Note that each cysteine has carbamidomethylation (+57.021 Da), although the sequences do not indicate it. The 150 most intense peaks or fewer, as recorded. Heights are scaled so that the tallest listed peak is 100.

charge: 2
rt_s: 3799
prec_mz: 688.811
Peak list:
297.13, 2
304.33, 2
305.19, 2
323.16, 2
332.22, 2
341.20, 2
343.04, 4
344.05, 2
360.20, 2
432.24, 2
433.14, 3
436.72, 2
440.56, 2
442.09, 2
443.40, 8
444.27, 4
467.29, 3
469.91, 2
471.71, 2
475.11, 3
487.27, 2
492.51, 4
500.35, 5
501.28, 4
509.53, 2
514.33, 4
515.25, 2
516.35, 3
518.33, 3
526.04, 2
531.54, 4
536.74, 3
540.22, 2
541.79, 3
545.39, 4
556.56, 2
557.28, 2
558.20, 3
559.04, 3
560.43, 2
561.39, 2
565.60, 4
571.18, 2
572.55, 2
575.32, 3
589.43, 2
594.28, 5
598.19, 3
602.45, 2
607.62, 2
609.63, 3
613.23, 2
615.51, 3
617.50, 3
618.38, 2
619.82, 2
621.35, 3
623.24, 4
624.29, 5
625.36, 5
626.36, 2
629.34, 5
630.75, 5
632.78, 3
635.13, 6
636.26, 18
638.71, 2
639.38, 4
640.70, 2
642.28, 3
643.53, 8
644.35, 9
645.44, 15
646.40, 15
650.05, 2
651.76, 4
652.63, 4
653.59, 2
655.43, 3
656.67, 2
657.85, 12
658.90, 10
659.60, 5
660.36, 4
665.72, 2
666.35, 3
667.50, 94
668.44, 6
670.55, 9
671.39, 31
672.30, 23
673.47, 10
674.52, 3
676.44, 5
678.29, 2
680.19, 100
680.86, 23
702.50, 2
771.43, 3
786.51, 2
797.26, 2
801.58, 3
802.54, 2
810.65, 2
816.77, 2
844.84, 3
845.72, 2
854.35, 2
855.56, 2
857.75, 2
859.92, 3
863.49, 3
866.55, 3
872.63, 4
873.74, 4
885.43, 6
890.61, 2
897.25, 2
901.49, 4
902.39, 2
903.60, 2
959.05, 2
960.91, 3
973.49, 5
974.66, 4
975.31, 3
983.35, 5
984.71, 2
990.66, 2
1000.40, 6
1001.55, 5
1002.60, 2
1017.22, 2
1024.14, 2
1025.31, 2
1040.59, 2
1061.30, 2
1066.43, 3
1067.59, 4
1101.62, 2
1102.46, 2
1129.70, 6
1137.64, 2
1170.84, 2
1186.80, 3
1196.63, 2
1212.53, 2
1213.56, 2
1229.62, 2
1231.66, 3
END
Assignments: y7++ = 443.40; y4 = 514.33; y5 = 643.53; precursor-H2O++ = 680.19; y6 = 771.43; b7 = 863.49; y7 = 885.43; b10-H2O = 1212.53
Assignment: [+43.0058]-GFEDNKEGYFK
Chance of being right: 60%
Observed mass: 1375.607 Da

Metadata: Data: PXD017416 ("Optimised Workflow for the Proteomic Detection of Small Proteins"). The material is from Bacillus subtilis subsp. subtilis str. 168. Conditions of this sample: strain: 168 trp+; material: cells; extract: Lys-C digest; method: LTQ Orbitrap Elite, CID. Fragmentation used: CID. Fragments were measured at unit resolution, so match them within 0.5 m/z.